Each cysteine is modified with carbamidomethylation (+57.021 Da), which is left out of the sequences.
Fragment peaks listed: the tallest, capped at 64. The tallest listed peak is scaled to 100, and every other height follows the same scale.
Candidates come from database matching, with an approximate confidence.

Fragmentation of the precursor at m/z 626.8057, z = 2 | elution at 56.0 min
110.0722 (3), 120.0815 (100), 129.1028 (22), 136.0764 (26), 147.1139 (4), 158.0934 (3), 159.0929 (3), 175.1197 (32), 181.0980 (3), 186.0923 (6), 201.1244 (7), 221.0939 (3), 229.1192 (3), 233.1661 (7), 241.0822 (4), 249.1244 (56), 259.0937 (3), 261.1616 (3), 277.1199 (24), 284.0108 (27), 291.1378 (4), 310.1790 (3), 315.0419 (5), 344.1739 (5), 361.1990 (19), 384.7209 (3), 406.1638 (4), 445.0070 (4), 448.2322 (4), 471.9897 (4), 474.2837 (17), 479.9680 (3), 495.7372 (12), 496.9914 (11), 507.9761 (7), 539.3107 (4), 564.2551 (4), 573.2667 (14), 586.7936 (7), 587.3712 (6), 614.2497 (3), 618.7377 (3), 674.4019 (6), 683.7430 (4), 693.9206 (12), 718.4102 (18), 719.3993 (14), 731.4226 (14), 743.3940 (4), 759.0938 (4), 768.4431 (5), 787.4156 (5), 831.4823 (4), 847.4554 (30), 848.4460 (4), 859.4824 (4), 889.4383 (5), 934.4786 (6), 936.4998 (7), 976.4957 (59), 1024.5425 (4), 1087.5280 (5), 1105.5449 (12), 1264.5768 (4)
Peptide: FEEEMLLWR [firm, 99%]
Molecular formula: C58H85N13O16S
Theoretical neutral mass: 1251.5958 Da
Bond coverage: 8 of 8
From protein: 1-aminocyclopropane-1-carboxylate synthase-like protein 1 (ACCS, Q96QU6)
Protein's organism: Homo sapiens
Fragment assignments: 175.1197 y1 +R | 361.1990 y2 +W | 474.2837 y3 +L | 587.3712 y4 +L | 718.4102 y5 +M | 847.4554 y6 +E | 976.4957 y7 +E | 1105.5449 y8 +E | 277.1199 b2 +FE | 406.1638 b3 +E | 158.0934 y1-NH3 | 344.1739 y2-NH3 | 1087.5280 y8-H2O | 249.1244 a2 | 241.0822 int(EE-H2O) | 259.0937 int(EE) | 120.0815 Imm-F | 159.0929 Imm-W

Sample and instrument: Sample origin: Homo sapiens. Fragmented using HCD.